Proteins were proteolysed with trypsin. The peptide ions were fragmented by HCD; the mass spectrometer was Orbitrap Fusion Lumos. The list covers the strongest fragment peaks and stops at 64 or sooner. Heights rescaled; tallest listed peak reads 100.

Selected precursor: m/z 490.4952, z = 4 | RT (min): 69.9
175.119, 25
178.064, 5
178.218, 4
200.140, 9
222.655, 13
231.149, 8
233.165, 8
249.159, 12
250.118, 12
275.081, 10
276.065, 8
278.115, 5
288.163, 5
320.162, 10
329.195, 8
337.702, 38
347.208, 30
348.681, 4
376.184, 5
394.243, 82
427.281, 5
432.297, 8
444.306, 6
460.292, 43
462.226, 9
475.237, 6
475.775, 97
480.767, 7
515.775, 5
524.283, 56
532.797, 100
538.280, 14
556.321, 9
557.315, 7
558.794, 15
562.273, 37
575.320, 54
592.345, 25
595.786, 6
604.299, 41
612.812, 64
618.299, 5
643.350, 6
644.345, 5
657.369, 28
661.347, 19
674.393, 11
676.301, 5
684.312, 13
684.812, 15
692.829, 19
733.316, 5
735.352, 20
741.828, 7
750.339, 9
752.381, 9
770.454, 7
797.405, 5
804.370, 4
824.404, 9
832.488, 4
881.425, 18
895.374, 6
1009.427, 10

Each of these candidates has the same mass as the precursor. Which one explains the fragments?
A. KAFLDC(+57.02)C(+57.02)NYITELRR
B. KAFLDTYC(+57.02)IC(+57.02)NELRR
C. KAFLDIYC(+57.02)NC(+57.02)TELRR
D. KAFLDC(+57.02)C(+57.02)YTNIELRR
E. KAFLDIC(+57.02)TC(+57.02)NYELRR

A, sequence KAFLDC(+57.02)C(+57.02)NYITELRR. Tally of matched b and y ions: 20 for A, 11 for B, 13 for C, 15 for D and 12 for E.

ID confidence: 99%
Labelled peaks: 175.119 [y_1], 200.140 [b_2], 222.655 [y_3++], 250.118 [internal NY-CO], 275.081 [internal C(+57.02)N], 276.065 [internal DC(+57.02)], 278.115 [internal NY], 288.163 [b_5++], 329.195 [b_3-H2O], 337.702 [y_5++], 347.208 [b_3], 376.184 [internal FLD], 394.243 [y_6++], 427.281 [y_3-NH3], 432.297 [a_4], 444.306 [y_3], 460.292 [b_4], 462.226 [y_10+++], 475.775 [y_7++], 524.283 [y_8-NH3++], 532.797 [y_8++], 556.321 [y_4-NH3], 557.315 [b_5-H2O], 575.320 [b_5], 604.299 [y_9-NH3++], 612.812 [y_9++], 657.369 [y_5-NH3], 674.393 [y_5], 684.312 [y_10-NH3++], 684.812 [b_11-H2O++], 692.829 [y_10++], 735.352 [b_6], 741.828 [y_11-NH3++], 750.339 [y_11++], 770.454 [y_6-NH3], 895.374 [b_7], 1009.427 [b_8]